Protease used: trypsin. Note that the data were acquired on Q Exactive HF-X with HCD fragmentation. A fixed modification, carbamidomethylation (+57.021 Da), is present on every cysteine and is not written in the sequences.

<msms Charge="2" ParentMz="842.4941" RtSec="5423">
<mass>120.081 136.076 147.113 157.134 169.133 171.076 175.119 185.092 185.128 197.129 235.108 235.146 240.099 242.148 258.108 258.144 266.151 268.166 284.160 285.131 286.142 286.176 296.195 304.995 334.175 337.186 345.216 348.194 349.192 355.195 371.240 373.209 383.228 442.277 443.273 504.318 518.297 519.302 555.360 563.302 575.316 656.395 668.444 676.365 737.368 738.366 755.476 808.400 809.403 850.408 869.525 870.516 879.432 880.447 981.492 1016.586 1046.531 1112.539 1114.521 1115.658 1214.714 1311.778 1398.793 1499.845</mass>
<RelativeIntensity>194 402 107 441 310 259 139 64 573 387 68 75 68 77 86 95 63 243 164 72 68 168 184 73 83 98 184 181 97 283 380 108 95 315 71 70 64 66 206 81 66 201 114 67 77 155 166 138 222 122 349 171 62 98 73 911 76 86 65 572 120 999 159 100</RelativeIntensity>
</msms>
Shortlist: {"ALTSPVVFNSLLAPVR": 0.99}
Molecular formula: C78H130N20O21; Monoisotopic mass: 1682.9719 Da; Precursor mass error: +1.0 ppm; Explained intensity: 66%; Bond coverage: 13 of 15; Observed mass: 1682.974 Da; Order not shown by the fragments: A1-L2, P14-V15
Peaks accounted for:
immonium F: 120.08
a(2): 157.13
internal PV-CO: 169.13
y(1): 175.12
internal SP: 185.09
b(2): 185.13
internal PV: 197.13
internal SPV-H2O: 266.15
b(3)-H2O: 268.17
internal SPV: 284.16
internal TSP: 286.14
b(3): 286.18
internal PVV: 296.20
b(4)-H2O: 355.20
y(3): 371.24
b(4): 373.21
internal SPVV: 383.23
y(4): 442.28
y(5): 555.36
y(12)++: 656.40
y(6): 668.44
y(7): 755.48
y(8): 869.53
y(9): 1016.59
y(10): 1115.66
y(11): 1214.71
y(12): 1311.78
y(14): 1499.85